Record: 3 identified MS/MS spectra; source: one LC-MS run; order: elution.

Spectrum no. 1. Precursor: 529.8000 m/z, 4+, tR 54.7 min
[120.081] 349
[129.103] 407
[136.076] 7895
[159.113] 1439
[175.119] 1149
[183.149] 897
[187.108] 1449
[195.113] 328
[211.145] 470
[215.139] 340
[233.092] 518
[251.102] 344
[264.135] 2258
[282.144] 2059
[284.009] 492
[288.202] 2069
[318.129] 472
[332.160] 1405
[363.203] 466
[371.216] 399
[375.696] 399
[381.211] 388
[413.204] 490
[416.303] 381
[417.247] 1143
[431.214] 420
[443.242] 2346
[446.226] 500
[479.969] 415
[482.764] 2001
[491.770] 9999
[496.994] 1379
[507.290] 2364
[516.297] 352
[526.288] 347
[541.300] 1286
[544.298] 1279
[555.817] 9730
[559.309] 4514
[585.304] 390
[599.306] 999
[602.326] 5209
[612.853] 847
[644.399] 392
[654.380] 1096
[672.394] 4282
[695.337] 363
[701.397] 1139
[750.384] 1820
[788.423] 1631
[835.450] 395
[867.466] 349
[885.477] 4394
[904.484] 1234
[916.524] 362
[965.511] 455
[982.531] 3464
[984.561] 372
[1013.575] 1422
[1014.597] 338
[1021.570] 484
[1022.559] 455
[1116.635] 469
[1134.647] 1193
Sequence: KTDTLLYSVLPPSVANELR [good, 90%]
Elemental formula: C95H158N24O30
Error: +6.3 ppm
Protein's organism: Homo sapiens
Identified fragments: 136.076 -> Y immonium, 159.113 -> internal-SV-CO, 175.119 -> y1, 183.149 -> internal-LP-CO, 187.108 -> internal-SV, 195.113 -> internal-PP, 211.145 -> internal-LP, 215.139 -> internal-TL, 233.092 -> internal-YS-H2O, 251.102 -> internal-YS, 264.135 -> internal-PPS-H2O, 282.144 -> internal-PPS, 288.202 -> y2, 318.129 -> internal-TDT, 381.211 -> internal-PPSV, 417.247 -> y3, 431.214 -> internal-TDTL, 443.242 -> y8^2, 446.226 -> b4, 482.764 -> y9-H2O^2, 491.770 -> y9^2, 541.300 -> b5-H2O, 559.309 -> b5, 585.304 -> y5-NH3, 602.326 -> y5, 644.399 -> a6, 654.380 -> b6-H2O, 672.394 -> b6, 701.397 -> y6, 788.423 -> y7, 835.450 -> b7, 867.466 -> y8-H2O, 885.477 -> y8, 904.484 -> b8-H2O, 965.511 -> y9-NH3, 982.531 -> y9, 1021.570 -> b9, 1116.635 -> b10-H2O, 1134.647 -> b10

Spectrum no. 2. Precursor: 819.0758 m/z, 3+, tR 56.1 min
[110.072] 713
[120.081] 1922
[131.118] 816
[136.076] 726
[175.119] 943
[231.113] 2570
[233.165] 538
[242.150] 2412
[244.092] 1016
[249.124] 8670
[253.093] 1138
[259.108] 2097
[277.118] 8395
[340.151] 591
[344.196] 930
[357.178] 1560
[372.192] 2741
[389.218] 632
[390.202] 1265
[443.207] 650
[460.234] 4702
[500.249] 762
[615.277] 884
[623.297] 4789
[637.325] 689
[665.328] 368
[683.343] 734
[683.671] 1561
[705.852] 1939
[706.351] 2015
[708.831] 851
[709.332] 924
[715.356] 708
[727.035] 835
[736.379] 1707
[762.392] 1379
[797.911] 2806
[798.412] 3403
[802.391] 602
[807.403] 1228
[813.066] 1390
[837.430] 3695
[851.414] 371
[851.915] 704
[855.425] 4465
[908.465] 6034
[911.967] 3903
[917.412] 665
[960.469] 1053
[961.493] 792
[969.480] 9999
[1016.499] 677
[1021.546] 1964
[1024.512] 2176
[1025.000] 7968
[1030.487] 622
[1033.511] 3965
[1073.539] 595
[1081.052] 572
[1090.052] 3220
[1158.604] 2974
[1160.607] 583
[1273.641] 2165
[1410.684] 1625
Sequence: EFLQN(+0.98)LDALHDHLATIYPGMR [firm, 99%]
Elemental formula: C110H167N29O33S
Error: +2.2 ppm
Protein's organism: Homo sapiens
Identified fragments: 110.072 -> H immonium, 120.081 -> F immonium, 136.076 -> Y immonium, 175.119 -> y1, 242.150 -> internal-LQ, 244.092 -> internal-QN(+0.98), 249.124 -> a2, 253.093 -> internal-HD, 259.108 -> b2-H2O, 277.118 -> b2, 357.178 -> internal-LQN(+0.98), 372.192 -> b3-H2O, 389.218 -> internal-FLQ, 390.202 -> b3, 443.207 -> y4-NH3, 460.234 -> y4, 500.249 -> b4-H2O, 615.277 -> b5-H2O, 623.297 -> y5, 637.325 -> y11^2, 705.852 -> y12^2, 706.351 -> y12^2 13C, 708.831 -> b12-H2O^2, 709.332 -> b12-H2O^2 13C, 727.035 -> y19^3, 736.379 -> y6, 762.392 -> y13^2, 797.911 -> y14^2, 798.412 -> y14^2 13C, 813.066 -> precursor-H2O^3, 837.430 -> y7, 851.414 -> b15-H2O^2, 851.915 -> b15-H2O^2 13C, 855.425 -> y15^2, 908.465 -> y8, 911.967 -> y16^2, 960.469 -> y17-H2O^2, 969.480 -> y17^2, 1021.546 -> y9, 1024.512 -> y18-H2O^2, 1025.000 -> y18-NH3^2, 1033.511 -> y18^2, 1081.052 -> y19-H2O^2, 1090.052 -> y19^2, 1158.604 -> y10, 1273.641 -> y11, 1410.684 -> y12

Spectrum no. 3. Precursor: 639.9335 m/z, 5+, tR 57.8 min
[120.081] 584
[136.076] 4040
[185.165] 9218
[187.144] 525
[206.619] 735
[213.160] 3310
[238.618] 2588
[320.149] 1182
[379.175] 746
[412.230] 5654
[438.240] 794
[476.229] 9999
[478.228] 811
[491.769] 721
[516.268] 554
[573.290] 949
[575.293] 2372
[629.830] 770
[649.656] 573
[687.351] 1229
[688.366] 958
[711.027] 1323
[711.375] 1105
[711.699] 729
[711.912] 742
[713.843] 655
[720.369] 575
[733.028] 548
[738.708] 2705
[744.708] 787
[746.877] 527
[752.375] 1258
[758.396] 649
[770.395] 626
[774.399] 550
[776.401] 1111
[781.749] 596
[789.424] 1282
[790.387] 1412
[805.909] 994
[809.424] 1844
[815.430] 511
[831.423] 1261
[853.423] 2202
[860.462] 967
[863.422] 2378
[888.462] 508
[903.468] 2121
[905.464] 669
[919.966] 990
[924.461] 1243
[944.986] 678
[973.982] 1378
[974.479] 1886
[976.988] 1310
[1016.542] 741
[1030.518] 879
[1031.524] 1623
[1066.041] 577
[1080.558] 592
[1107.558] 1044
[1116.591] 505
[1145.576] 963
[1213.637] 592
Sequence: VLGSNVREFLQNLDALHDHLATIYPGM(+15.99)R [firm, 99%]
Elemental formula: C141H223N41O42S
Error: +0.5 ppm
Protein's organism: Homo sapiens
Identified fragments: 120.081 -> F immonium, 136.076 -> Y immonium, 185.165 -> a2, 206.619 -> y4-CH4SO^2, 213.160 -> b2, 238.618 -> y4^2, 320.149 -> y5^2, 379.175 -> y3, 412.230 -> y4-CH4SO, 476.229 -> y4, 575.293 -> y5-CH4SO, 713.843 -> y12^2, 720.369 -> b19^3, 752.375 -> y6, 770.395 -> y13^2, 781.749 -> b21^3, 789.424 -> y7-CH4SO, 805.909 -> y14^2, 815.430 -> b22^3, 831.423 -> y15-CH4SO^2, 853.423 -> y7, 860.462 -> y8-CH4SO, 863.422 -> y15^2, 919.966 -> y16^2, 924.461 -> y8, 944.986 -> y17-CH4SO^2, 976.988 -> y17^2, 1213.637 -> b22-H2O^2

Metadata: The sample was sourced from Homo sapiens. The enzyme used for digestion was trypsin. How were the ions fragmented? By HCD.